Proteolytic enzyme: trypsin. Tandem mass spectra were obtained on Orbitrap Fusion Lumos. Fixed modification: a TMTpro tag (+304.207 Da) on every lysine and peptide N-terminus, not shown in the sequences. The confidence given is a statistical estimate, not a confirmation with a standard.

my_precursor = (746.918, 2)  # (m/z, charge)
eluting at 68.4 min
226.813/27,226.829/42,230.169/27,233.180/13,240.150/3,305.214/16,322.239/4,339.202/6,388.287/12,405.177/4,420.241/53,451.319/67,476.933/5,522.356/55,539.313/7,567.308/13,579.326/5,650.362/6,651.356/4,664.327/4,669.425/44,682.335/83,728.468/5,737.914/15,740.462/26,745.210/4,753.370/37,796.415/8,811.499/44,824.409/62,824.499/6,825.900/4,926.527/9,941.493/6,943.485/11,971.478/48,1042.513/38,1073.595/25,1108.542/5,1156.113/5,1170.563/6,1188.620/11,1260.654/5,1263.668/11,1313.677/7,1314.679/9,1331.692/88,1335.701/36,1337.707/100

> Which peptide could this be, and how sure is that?
DFDAAFAK 99%

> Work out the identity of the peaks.
305.214 cleaved tag, 405.177 internal FDAA, 420.241 b1, 451.319 y1, 522.356 y2, 539.313 a2, 567.308 b2, 664.327 b3-H2O, 669.425 y3, 682.335 b3, 737.914 prec-H2O 2+, 740.462 y4, 753.370 b4, 796.415 a5, 811.499 y5, 824.409 b5, 926.527 y6, 943.485 a6, 971.478 b6, 1042.513 b7, 1073.595 y7

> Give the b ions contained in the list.
b1, b2, b3, b4, b5, b6 and b7.

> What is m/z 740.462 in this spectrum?
The ion y4 accounts for m/z 740.462: the last 4 residues (AFAK), charge 1+.